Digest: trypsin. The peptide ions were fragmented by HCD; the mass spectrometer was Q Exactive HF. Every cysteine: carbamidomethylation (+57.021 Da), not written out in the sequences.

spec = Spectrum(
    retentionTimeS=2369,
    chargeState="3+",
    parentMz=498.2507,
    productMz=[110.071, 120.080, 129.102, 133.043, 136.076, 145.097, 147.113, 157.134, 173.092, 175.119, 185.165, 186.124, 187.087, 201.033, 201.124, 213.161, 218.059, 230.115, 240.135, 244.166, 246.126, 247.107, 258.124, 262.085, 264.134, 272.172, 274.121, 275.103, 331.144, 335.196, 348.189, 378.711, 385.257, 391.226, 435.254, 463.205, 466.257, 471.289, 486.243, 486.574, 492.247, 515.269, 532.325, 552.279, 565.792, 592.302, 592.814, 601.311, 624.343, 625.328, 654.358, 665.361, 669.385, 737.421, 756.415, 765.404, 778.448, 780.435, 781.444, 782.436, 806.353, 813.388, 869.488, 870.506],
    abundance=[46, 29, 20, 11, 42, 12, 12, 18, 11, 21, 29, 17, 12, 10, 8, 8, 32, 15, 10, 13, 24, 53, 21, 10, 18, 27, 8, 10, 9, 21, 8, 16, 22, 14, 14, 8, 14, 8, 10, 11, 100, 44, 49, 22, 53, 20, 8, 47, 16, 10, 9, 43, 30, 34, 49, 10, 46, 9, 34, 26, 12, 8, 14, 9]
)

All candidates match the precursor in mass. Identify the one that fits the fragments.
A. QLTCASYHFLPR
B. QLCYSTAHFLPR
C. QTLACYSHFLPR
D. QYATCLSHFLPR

QYATCLSHFLPR, labeled D. Tally of matched b and y ions: 6 for A, 6 for B, 9 for C and 12 for D.

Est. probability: 0.99
Marked peaks:
110.071 → immonium H
120.080 → immonium F
133.043 → immonium C(cam)
136.076 → immonium Y
145.097 → int. AT-CO
173.092 → int. AT
175.119 → y1
201.124 → int. LS
262.085 → int. TC
264.134 → a2
272.172 → y2
274.121 → b2-H2O
275.103 → b2-NH3
335.196 → y5++
378.711 → y6++
385.257 → y3
435.254 → y7++
492.247 → parent-H2O+++
515.269 → y8++
532.325 → y4
565.792 → y9++
592.302 → y10-H2O++
601.311 → y10++
669.385 → y5
756.415 → y6
806.353 → b7-H2O